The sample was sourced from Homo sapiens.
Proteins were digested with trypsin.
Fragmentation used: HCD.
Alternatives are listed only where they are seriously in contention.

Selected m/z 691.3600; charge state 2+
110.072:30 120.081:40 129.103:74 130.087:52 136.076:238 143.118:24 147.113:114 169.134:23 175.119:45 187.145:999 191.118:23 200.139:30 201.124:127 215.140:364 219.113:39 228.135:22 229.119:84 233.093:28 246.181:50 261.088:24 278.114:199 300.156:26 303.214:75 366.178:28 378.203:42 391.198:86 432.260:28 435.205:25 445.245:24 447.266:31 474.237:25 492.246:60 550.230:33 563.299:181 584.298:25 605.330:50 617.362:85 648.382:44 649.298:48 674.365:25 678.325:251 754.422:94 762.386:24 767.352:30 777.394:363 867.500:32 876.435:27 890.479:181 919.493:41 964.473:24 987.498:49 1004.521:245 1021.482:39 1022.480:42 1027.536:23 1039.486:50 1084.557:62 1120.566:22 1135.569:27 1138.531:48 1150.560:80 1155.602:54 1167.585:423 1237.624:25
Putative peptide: TIYNLVDMERK
Chance of being right: 99%
Runners-up: nothing close
Mods: none
Calculated mass: 1380.7071 Da
Precursor mass error: -1.2 ppm
Cleavages seen: 9 of 10
Protein match: Integrator complex subunit 13 (INTS13, Q9NVM9)
Location: 497-507
Neutral mass: 1380.705 Da
Labelled peaks: 147.113: y1+; 303.214: y2+; 432.260: y3+; 563.299: y4+; 678.325: y5+; 777.394: y6+; 890.479: y7+; 1004.521: y8+; 1167.585: y9+; 584.298: y9++; 215.140: b2+; 378.203: b3+; 492.246: b4+; 605.330: b5+; 129.103: y1-H2O+; 130.087: y1-NH3+; 987.498: y8-NH3+; 1150.560: y9-NH3+; 474.237: b4-H2O+; 187.145: a2+; 200.139: NL-CO internal; 228.135: NL internal; 278.114: YN internal; 391.198: IYN internal; 136.076: imm Y